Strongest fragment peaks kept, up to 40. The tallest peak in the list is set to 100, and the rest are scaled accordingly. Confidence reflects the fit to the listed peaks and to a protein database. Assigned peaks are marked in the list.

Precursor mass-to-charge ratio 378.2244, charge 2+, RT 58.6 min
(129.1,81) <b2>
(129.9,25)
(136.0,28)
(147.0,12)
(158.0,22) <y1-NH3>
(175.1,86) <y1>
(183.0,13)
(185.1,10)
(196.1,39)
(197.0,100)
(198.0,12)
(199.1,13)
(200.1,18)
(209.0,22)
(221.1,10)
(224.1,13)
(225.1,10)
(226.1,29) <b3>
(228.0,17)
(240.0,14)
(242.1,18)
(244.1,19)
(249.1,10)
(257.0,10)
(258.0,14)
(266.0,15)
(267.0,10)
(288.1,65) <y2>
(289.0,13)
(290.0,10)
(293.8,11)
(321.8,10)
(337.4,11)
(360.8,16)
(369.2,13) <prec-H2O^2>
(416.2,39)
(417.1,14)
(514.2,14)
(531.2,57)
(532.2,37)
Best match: GAPELLR [toss-up] / SPSPVLR [long shot]
The evidence is split between these peptides.

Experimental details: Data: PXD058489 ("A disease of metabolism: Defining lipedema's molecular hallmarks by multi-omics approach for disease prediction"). The sample material stems from Homo sapiens. Experimental condition: run type: fraction series; material: subcutaneous adipose tissue; fraction: gel slice 1. Cleavage enzyme: trypsin. Which instrument? Orbitrap Fusion Lumos. Fragments were measured at unit resolution, so match them within 0.5 m/z.